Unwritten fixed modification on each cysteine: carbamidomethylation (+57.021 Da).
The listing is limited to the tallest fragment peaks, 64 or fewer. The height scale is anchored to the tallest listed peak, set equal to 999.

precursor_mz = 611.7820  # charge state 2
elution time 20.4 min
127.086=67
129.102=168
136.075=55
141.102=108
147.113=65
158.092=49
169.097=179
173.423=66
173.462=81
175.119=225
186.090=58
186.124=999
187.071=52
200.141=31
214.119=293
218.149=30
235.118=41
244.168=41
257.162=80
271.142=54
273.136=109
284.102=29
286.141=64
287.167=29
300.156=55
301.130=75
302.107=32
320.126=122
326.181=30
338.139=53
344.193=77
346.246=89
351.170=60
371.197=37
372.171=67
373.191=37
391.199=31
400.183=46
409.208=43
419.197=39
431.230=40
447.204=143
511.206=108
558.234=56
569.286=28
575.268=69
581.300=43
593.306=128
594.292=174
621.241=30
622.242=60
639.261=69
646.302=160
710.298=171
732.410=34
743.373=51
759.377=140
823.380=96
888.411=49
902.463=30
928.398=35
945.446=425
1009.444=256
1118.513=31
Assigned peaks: 186.124 -> a2, 945.446 -> y9-CH4SO, 214.119 -> b2, 1009.444 -> y9, 710.298 -> y6, 129.102 -> y1-H2O, 646.302 -> y6-CH4SO, 447.204 -> y4-CH4SO, 511.206 -> y4, 823.380 -> y7, 639.261 -> y5, 147.113 -> y1, 286.141 -> internal VGE, 351.170 -> y3, 300.156 -> internal GEL, 271.142 -> b3, 400.183 -> b4
Matches:
* NVGELAQCGM[Oxidation]K (prob. 99%)
Modifications: oxidation on M10; Formula: C48H83N15O18S2; Theoretical neutral mass: 1221.5482 Da; Precursor error: +1.0 ppm; Matched intensity: 51%; Cleavages seen: 8 of 10; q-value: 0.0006

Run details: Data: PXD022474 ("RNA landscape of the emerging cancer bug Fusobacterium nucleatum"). Source species: Fusobacterium nucleatum subsp. nucleatum ATCC 23726. Recorded for this sample: strain: ATCC 23726. Protease: trypsin. Tandem mass spectra were obtained on Orbitrap Fusion by means of HCD fragmentation.